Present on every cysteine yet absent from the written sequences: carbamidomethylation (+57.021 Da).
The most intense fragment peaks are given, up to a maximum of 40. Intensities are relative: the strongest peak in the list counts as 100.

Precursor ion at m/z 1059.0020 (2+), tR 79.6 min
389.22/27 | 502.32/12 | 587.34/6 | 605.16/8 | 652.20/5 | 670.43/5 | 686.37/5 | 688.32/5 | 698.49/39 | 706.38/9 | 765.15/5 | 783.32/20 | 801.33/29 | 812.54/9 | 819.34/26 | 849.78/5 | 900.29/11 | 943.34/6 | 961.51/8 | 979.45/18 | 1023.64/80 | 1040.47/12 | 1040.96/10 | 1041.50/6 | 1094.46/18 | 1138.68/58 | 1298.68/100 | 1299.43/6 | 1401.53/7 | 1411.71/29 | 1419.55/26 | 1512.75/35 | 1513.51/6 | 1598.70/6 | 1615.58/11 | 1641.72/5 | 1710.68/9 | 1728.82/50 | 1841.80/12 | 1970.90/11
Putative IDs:
- DTTTGETLCDPNNPVILEK (confidence 0.99)
Mods: only the fixed ones
Elemental formula: C88H145N23O35S
Precursor error: -4.7 ppm
Explained intensity: 89%
Bonds covered: 14 of 18
From protein: Elongation factor G, mitochondrial (AB1Y20_018952, A0AB34JSS2)
Species: Prymnesium parvum
Order taken from the database: D1-T3, P11-N12, P14-V15
Annotated peaks: {"389.22": "y3", "502.32": "y4", "587.34": "b6-H2O", "605.16": "b6", "688.32": "b7-H2O", "698.49": "y6", "706.38": "b7 or y12++", "801.33": "b8-H2O", "812.54": "y7", "819.34": "b8", "849.78": "y15++", "900.29": "y16++", "961.51": "b9-H2O", "979.45": "b9", "1023.64": "y9", "1094.46": "b10", "1138.68": "y10", "1298.68": "y11", "1401.53": "b13-H2O", "1411.71": "y12", "1419.55": "b13", "1512.75": "y13", "1598.70": "b15-NH3", "1615.58": "b15", "1641.72": "y14", "1710.68": "b16-H2O", "1728.82": "b16", "1841.80": "b17", "1970.90": "b18"}

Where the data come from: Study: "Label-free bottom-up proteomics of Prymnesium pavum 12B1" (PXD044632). The biological source of the sample is Prymnesium parvum. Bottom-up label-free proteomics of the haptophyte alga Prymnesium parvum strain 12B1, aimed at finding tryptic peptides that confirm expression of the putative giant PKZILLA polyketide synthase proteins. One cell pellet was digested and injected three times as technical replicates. Experimental condition: strain: 12B1; material: lyophilized cell pellet; extract: tryptic peptides (urea/SDS lysate). Cleavage enzyme: trypsin. Instrument: Orbitrap Fusion, CID. Fragments were measured at unit resolution, so match them within 0.5 m/z.